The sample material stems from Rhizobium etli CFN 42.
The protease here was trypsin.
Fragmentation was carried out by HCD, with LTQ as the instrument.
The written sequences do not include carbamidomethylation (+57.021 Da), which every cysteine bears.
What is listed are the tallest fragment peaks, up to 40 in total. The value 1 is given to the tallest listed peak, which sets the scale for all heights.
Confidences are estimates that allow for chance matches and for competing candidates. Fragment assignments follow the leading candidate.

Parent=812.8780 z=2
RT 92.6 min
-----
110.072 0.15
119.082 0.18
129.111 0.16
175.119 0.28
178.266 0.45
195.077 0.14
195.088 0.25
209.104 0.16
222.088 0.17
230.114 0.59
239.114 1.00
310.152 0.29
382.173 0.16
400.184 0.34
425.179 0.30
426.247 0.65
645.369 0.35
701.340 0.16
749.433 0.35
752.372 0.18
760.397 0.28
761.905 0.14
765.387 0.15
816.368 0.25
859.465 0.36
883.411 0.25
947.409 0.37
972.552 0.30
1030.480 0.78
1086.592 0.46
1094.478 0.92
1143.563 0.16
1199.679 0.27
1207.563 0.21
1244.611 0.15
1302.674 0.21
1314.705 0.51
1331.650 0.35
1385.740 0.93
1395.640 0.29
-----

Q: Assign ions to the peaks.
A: {"1094.478": "y9", "1030.480": "y9-CH4SO", "426.247": "y4", "230.114": "b2", "947.409": "y8", "1331.650": "y12-CH4SO", "400.184": "b4-H2O", "1395.640": "y12", "175.119": "y1", "816.368": "y7", "883.411": "y8-CH4SO", "1207.563": "y10", "752.372": "y7-CH4SO", "1143.563": "y10-CH4SO", "701.340": "y6", "1244.611": "y11-CH4SO"}

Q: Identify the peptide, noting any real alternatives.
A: TQSTIFMDQM[Oxidation]PPGR 99%

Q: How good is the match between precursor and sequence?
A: The error is +1.8 ppm, given a calculated m/z of 812.8765.

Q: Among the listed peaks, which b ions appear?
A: b2.

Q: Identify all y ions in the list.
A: y1, y4, y6, y7, y8, y9, y10 and y12.

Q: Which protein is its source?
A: Hypothetical conserved protein (RHE_CH02382, Q2K7M4), residues 41 to 54.